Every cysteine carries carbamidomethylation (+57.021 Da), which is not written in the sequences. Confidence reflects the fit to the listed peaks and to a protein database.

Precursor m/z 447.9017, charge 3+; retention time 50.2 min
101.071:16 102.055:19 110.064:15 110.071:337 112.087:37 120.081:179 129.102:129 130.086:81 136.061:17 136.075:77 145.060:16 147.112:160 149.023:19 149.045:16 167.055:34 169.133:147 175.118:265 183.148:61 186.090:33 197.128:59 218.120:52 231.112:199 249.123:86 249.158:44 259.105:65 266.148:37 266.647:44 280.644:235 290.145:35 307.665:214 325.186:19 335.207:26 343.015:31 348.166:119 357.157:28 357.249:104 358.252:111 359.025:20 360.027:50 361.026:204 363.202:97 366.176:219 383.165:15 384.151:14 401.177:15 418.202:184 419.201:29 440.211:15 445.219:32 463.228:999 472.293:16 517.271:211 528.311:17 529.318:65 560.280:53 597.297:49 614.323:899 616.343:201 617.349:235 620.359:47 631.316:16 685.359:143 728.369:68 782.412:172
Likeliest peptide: HIDPPPAPVQDR
P(correct): 0.99
PTMs: none
Chemical formula: C59H92N18O18
Calculated mass: 1340.6837 Da
Precursor mass error: -0.3 ppm
Share of listed intensity explained: 64%
Bond coverage: 9 of 11
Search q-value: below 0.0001
Annotation: 175.118 -> y1 | 290.145 -> y2 | 418.202 -> y3 | 517.271 -> y4 | 614.323 -> y5 | 307.665 -> y5++ | 685.359 -> y6 | 782.412 -> y7 | 366.176 -> b3 | 463.228 -> b4 | 560.280 -> b5 | 280.644 -> b5++ | 728.369 -> b7 | 401.177 -> y3-NH3 | 597.297 -> y5-NH3 | 348.166 -> b3-H2O | 445.219 -> b4-H2O | 169.133 -> internal PV-CO | 197.128 -> internal PV | 266.148 -> internal PPA | 325.186 -> internal PVQ | 363.202 -> internal PPPA | 440.211 -> internal PVQD | 101.071 -> Imm-Q | 110.071 -> Imm-H | 112.087 -> Imm-R-NH3

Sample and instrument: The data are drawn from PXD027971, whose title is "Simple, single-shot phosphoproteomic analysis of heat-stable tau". The study covers Macaca mulatta and Rattus norvegicus. Experimental condition: material: dorsolateral prefrontal cortex; time: 7 years of age; age group: young; extract: heat-stable fraction, total lysate (unenriched). Protease used: trypsin. Acquisition was done on Q Exactive.